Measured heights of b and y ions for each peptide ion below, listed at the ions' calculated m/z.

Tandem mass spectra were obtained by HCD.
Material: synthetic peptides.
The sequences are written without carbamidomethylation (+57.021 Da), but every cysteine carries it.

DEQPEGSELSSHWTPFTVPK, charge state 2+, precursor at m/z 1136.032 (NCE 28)
* moz: 147.11 height: 32 ion: y1
* moz: 244.17 height: 930 ion: y2
* moz: 245.08 height: 81 ion: b2
* moz: 343.23 height: 98 ion: y3
* moz: 373.14 height: 130 ion: b3
* moz: 444.28 height: 24 ion: y4
* moz: 688.40 height: 365 ion: y6
* moz: 743.28 height: 24 ion: b7
* moz: 789.45 height: 107 ion: y7
* moz: 836.92 height: 83 ion: y15++
* moz: 949.97 height: 999 ion: y17++
* moz: 964.92 height: 31 ion: b17++
* moz: 975.53 height: 99 ion: y8
* moz: 985.41 height: 25 ion: b9
* moz: 1014.00 height: 84 ion: y18++
* moz: 1078.52 height: 146 ion: y19++
* moz: 1112.59 height: 86 ion: y9
* moz: 1199.62 height: 87 ion: y10
* moz: 1286.65 height: 104 ion: y11
* moz: 1296.53 height: 59 ion: b12
* moz: 1399.74 height: 74 ion: y12
* moz: 1482.61 height: 57 ion: b13
* moz: 1528.78 height: 30 ion: y13
* moz: 1583.66 height: 131 ion: b14

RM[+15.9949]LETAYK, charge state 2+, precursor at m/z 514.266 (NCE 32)
* moz: 147.11 height: 349 ion: y1
* moz: 310.18 height: 244 ion: y2
* moz: 324.16 height: 18 ion: b5++
* moz: 381.21 height: 30 ion: y3
* moz: 441.21 height: 10 ion: b7++
* moz: 482.26 height: 999 ion: y4
* moz: 546.27 height: 51 ion: b4
* moz: 647.32 height: 81 ion: b5
* moz: 718.36 height: 402 ion: b6
* moz: 881.42 height: 189 ion: b7

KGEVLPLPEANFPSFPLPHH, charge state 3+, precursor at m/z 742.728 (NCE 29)
* moz: 156.08 height: 386 ion: y1
* moz: 293.14 height: 28 ion: y2
* moz: 300.67 height: 56 ion: y5++
* moz: 312.69 height: 22 ion: b6++
* moz: 315.17 height: 14 ion: b3
* moz: 374.20 height: 44 ion: y6++
* moz: 390.19 height: 455 ion: y3
* moz: 414.23 height: 52 ion: b4
* moz: 417.76 height: 35 ion: b8++
* moz: 466.24 height: 441 ion: y8++
* moz: 482.28 height: 88 ion: b9++
* moz: 503.27 height: 43 ion: y4
* moz: 517.80 height: 118 ion: b10++
* moz: 527.32 height: 291 ion: b5
* moz: 539.78 height: 102 ion: y9++
* moz: 574.82 height: 50 ion: b11++
* moz: 600.33 height: 519 ion: y5
* moz: 624.37 height: 63 ion: b6
* moz: 648.35 height: 280 ion: b12++
* moz: 737.46 height: 665 ion: b7
* moz: 745.36 height: 65 ion: y13++
* moz: 747.39 height: 130 ion: y6
* moz: 801.91 height: 22 ion: y14++
* moz: 834.43 height: 194 ion: y7
* moz: 931.48 height: 999 ion: y8
* moz: 963.55 height: 160 ion: b9
* moz: 1034.59 height: 140 ion: b10
* moz: 1036.05 height: 23 ion: b19++
* moz: 1078.55 height: 56 ion: y9
* moz: 1148.63 height: 296 ion: b11
* moz: 1192.59 height: 30 ion: y10
* moz: 1295.70 height: 121 ion: b12

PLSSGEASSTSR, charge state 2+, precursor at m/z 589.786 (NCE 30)
* moz: 211.14 height: 331 ion: b2
* moz: 298.18 height: 135 ion: b3
* moz: 537.26 height: 81 ion: y5
* moz: 608.30 height: 96 ion: y6
* moz: 794.36 height: 103 ion: y8
* moz: 881.40 height: 221 ion: y9
* moz: 968.43 height: 999 ion: y10
* moz: 1081.51 height: 176 ion: y11

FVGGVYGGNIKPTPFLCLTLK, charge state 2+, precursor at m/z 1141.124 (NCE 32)
* moz: 147.11 height: 108 ion: y1
* moz: 247.14 height: 172 ion: b2
* moz: 260.20 height: 191 ion: y2
* moz: 304.17 height: 60 ion: b3
* moz: 361.19 height: 395 ion: b4
* moz: 361.24 height: 275 ion: y3
* moz: 460.26 height: 209 ion: b5
* moz: 474.33 height: 138 ion: y4
* moz: 595.32 height: 129 ion: b12++
* moz: 623.32 height: 85 ion: b6
* moz: 634.36 height: 264 ion: y5
* moz: 659.38 height: 34 ion: y11++
* moz: 680.34 height: 39 ion: b7
* moz: 737.36 height: 44 ion: b8
* moz: 747.44 height: 94 ion: y6
* moz: 801.46 height: 52 ion: y14++
* moz: 829.97 height: 80 ion: y15++
* moz: 851.40 height: 120 ion: b9
* moz: 911.50 height: 153 ion: y16++
* moz: 964.49 height: 183 ion: b10
* moz: 991.56 height: 338 ion: y8
* moz: 1018.06 height: 191 ion: y19++
* moz: 1092.61 height: 109 ion: y9
* moz: 1189.66 height: 999 ion: y10
* moz: 1290.68 height: 74 ion: b13
* moz: 1317.76 height: 382 ion: y11
* moz: 1430.84 height: 81 ion: y12
* moz: 1534.81 height: 41 ion: b15
* moz: 1601.91 height: 67 ion: y14
* moz: 1658.93 height: 129 ion: y15
* moz: 1821.99 height: 115 ion: y16

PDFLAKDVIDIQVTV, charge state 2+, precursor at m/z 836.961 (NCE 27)
* moz: 219.13 height: 426 ion: y2
* moz: 446.26 height: 312 ion: y4
* moz: 544.28 height: 349 ion: b5
* moz: 557.79 height: 564 ion: b10++
* moz: 614.33 height: 616 ion: b11++
* moz: 678.36 height: 999 ion: b12++
* moz: 727.90 height: 508 ion: b13++
* moz: 778.42 height: 369 ion: b14++
* moz: 886.47 height: 565 ion: b8
* moz: 999.55 height: 807 ion: b9
* moz: 1114.58 height: 674 ion: b10
* moz: 1227.66 height: 622 ion: b11
* moz: 1355.72 height: 600 ion: b12

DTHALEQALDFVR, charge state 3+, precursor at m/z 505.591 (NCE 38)
* moz: 175.12 height: 373 ion: y1
* moz: 274.19 height: 124 ion: y2
* moz: 334.16 height: 58 ion: b6++
* moz: 354.14 height: 326 ion: b3
* moz: 398.19 height: 32 ion: b7++
* moz: 421.26 height: 717 ion: y3
* moz: 425.18 height: 655 ion: b4
* moz: 433.70 height: 9 ion: b8++
* moz: 536.28 height: 999 ion: y4
* moz: 538.26 height: 385 ion: b5
* moz: 649.37 height: 519 ion: y5
* moz: 667.30 height: 351 ion: b6
* moz: 720.40 height: 287 ion: y6
* moz: 795.36 height: 191 ion: b7
* moz: 848.46 height: 21 ion: y7
* moz: 866.40 height: 102 ion: b8

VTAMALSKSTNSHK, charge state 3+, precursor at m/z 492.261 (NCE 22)
* moz: 147.11 height: 14 ion: y1
* moz: 201.12 height: 202 ion: b2
* moz: 272.16 height: 13 ion: b3
* moz: 337.17 height: 5 ion: y6++
* moz: 403.20 height: 5 ion: b4
* moz: 444.73 height: 14 ion: y8++
* moz: 474.24 height: 13 ion: b5
* moz: 501.27 height: 37 ion: y9++
* moz: 536.79 height: 106 ion: y10++
* moz: 586.29 height: 11 ion: y5
* moz: 602.31 height: 140 ion: y11++
* moz: 637.83 height: 999 ion: y12++
* moz: 664.84 height: 16 ion: b13++
* moz: 673.33 height: 23 ion: y6
* moz: 688.35 height: 540 ion: y13++
* moz: 888.45 height: 10 ion: y8

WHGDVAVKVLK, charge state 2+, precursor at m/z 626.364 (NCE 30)
* moz: 147.11 height: 508 ion: y1
* moz: 260.20 height: 191 ion: y2
* moz: 324.15 height: 997 ion: b2
* moz: 359.27 height: 75 ion: y3
* moz: 487.36 height: 71 ion: y4
* moz: 496.77 height: 450 ion: b9++
* moz: 533.32 height: 999 ion: y10++
* moz: 756.53 height: 67 ion: y7
* moz: 765.37 height: 200 ion: b7
* moz: 928.58 height: 955 ion: y9
* moz: 992.53 height: 231 ion: b9

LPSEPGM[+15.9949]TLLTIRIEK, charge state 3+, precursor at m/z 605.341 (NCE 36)
* moz: 147.11 height: 177 ion: y1
* moz: 211.14 height: 128 ion: b2
* moz: 276.16 height: 31 ion: y2
* moz: 298.18 height: 78 ion: b3
* moz: 380.24 height: 41 ion: y6++
* moz: 427.22 height: 117 ion: b4
* moz: 436.78 height: 73 ion: y7++
* moz: 543.85 height: 27 ion: y9++
* moz: 545.34 height: 144 ion: y4
* moz: 581.29 height: 162 ion: b6
* moz: 617.37 height: 25 ion: y10++
* moz: 658.42 height: 191 ion: y5
* moz: 694.40 height: 530 ion: y12++
* moz: 728.33 height: 102 ion: b7
* moz: 759.47 height: 795 ion: y6
* moz: 802.44 height: 30 ion: y14++
* moz: 829.38 height: 153 ion: b8
* moz: 850.97 height: 30 ion: y15++
* moz: 872.56 height: 999 ion: y7
* moz: 942.46 height: 29 ion: b9
* moz: 985.64 height: 185 ion: y8
* moz: 1086.69 height: 189 ion: y9
* moz: 1387.80 height: 58 ion: y12

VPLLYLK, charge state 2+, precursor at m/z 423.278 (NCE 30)
* moz: 147.11 height: 97 ion: y1
* moz: 197.13 height: 55 ion: b2
* moz: 260.20 height: 74 ion: y2
* moz: 310.21 height: 10 ion: b3
* moz: 373.74 height: 999 ion: y6++
* moz: 423.26 height: 123 ion: y3
* moz: 536.34 height: 248 ion: y4
* moz: 586.36 height: 5 ion: b5
* moz: 649.43 height: 286 ion: y5
* moz: 746.48 height: 310 ion: y6

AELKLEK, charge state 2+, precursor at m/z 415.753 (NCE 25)
* moz: 147.11 height: 522 ion: y1
* moz: 201.09 height: 579 ion: b2
* moz: 276.16 height: 82 ion: y2
* moz: 314.17 height: 33 ion: b3
* moz: 315.71 height: 321 ion: y5++
* moz: 380.23 height: 188 ion: y6++
* moz: 389.24 height: 198 ion: y3
* moz: 517.33 height: 229 ion: y4
* moz: 555.35 height: 47 ion: b5
* moz: 630.42 height: 999 ion: y5
* moz: 684.39 height: 145 ion: b6
* moz: 759.46 height: 138 ion: y6

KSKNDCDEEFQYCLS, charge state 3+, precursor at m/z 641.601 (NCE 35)
* moz: 106.05 height: 527 ion: y1
* moz: 216.13 height: 133 ion: b2
* moz: 219.13 height: 580 ion: y2
* moz: 424.68 height: 120 ion: b7++
* moz: 458.27 height: 74 ion: b4
* moz: 489.20 height: 175 ion: b8++
* moz: 553.72 height: 999 ion: b9++
* moz: 573.30 height: 196 ion: b5
* moz: 627.26 height: 677 ion: b10++
* moz: 691.29 height: 945 ion: b11++
* moz: 733.33 height: 78 ion: b6
* moz: 772.82 height: 196 ion: b12++
* moz: 848.36 height: 189 ion: b7
* moz: 977.40 height: 188 ion: b8
* moz: 1106.44 height: 440 ion: b9
* moz: 1253.51 height: 197 ion: b10